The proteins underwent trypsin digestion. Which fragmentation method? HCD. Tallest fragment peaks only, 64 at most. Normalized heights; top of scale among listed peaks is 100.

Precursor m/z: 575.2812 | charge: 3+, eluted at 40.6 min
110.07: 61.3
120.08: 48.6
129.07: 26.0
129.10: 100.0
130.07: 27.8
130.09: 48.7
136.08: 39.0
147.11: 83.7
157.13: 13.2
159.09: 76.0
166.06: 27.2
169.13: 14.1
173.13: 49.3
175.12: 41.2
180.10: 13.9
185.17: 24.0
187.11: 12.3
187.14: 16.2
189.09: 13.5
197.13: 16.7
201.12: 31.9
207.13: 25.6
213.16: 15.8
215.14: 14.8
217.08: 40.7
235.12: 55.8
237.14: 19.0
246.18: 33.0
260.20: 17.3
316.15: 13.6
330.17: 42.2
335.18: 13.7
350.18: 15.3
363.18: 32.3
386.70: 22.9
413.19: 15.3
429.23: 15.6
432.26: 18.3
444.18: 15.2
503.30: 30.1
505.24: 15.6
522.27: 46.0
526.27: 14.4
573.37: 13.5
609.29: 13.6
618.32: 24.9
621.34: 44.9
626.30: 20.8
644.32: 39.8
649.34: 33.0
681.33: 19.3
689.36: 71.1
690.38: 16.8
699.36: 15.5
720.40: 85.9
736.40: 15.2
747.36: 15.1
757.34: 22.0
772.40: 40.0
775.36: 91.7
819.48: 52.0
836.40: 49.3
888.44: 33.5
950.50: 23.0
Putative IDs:
- GAPHPPSMLM[+15.9949]ADAWVK, confident
Calculated monoisotopic mass: 1722.8222 Da | Mass error: -0.2 ppm | Measured neutral mass: 1722.822 Da | Residues whose order the peaks leave open: G1-A2, P3-H4, P5-S7
Explained peaks:
| m/z | ion |
|---|---|
| 110.07 | imm(H) |
| 129.07 | b2 |
| 129.10 | y1-H2O |
| 130.09 | y1-NH3 |
| 147.11 | y1 |
| 159.09 | imm(W) |
| 246.18 | y2 |
| 335.18 | a4 |
| 363.18 | b4 |
| 413.19 | internal PPSM |
| 432.26 | y3 |
| 503.30 | y4 |
| 618.32 | y5 |
| 626.30 | b7-H2O |
| 644.32 | b7 |
| 649.34 | y12-CH4SO^2+ |
| 681.33 | y12^2+ |
| 689.36 | y6 |
| 747.36 | a8 |
| 757.34 | b8-H2O |
| 772.40 | y7-CH4SO |
| 775.36 | b8 |
| 836.40 | y7 |
| 888.44 | b9 |